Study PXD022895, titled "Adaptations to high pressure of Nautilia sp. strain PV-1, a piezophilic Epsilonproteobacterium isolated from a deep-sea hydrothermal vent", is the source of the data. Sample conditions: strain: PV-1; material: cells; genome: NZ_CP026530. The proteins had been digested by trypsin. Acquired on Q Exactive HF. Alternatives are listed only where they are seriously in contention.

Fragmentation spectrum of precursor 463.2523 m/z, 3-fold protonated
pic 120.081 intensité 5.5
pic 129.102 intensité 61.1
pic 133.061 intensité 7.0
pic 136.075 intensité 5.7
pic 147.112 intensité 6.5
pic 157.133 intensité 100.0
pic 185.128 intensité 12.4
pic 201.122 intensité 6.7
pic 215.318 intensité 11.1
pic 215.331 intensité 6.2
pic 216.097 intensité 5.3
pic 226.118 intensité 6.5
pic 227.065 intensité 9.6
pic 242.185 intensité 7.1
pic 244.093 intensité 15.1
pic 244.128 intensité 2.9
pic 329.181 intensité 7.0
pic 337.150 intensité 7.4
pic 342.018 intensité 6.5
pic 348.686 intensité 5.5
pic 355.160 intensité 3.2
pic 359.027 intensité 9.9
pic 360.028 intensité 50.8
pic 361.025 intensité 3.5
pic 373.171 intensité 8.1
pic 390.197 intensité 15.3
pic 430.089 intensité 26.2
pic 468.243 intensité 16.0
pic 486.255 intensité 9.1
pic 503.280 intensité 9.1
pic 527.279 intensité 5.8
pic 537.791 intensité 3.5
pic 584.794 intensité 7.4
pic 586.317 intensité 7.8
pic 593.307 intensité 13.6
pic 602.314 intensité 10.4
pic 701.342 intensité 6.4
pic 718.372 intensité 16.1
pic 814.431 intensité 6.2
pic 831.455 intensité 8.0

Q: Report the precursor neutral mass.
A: Mass (neutral) 1386.735 Da, computed as (m/z − 1.00728) × 3.

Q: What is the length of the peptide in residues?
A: It has 12 residues.

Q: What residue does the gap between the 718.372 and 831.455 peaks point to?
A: The two peaks differ by 113.083; this matches leucine or isoleucine (L/I), residue mass 113.084.

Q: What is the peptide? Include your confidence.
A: AIEDKLSQLKEN
ID confidence: 0.99

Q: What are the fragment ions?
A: 157.13 is a2; 718.37 is y6; 390.20 is y3; 244.09 is y2-H2O; 593.31 is y10-H2O^2+; 185.13 is b2; 602.31 is y10^2+; 503.28 is y4; 486.26 is y4-NH3; 373.17 is y3-NH3; 831.46 is y7; 242.19 is internal KL; 329.18 is internal LSQ; 133.06 is y1; 201.12 is internal LS; 701.34 is y6-NH3; 814.43 is y7-NH3; 216.10 is internal SQ; 537.79 is y9^2+; 244.13 is internal DK

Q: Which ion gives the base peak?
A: For m/z 157.133, the assignment is a2: the first 2 residues (AI), charge 1+, minus CO.